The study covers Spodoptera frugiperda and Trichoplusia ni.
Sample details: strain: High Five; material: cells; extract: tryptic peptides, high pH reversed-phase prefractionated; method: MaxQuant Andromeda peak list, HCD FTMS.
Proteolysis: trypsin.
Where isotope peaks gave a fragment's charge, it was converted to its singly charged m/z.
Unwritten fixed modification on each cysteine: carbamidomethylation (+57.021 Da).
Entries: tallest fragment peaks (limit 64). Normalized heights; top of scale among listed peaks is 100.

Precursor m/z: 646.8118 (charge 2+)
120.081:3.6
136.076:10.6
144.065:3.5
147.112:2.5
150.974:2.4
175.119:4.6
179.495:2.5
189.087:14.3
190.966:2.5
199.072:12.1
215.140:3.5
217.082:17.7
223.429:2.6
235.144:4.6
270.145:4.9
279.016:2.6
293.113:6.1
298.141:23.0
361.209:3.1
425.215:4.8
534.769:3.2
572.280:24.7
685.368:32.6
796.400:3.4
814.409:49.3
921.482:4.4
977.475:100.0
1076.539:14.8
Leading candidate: DTVYELFYSR
Probability correct: 99%
Formula: C60H85N13O19
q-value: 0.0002
Fragment annotation:
977.475 y(7)
814.409 y(6)
685.368 y(5)
572.280 y(4)
298.141 b(3)-H2O
217.082 b(2)
1076.539 y(8)
189.087 a(2)
199.072 b(2)-H2O
136.076 Y immonium
293.113 internal YE
425.215 y(3)
175.119 y(1)
120.081 F immonium
796.400 y(6)-H2O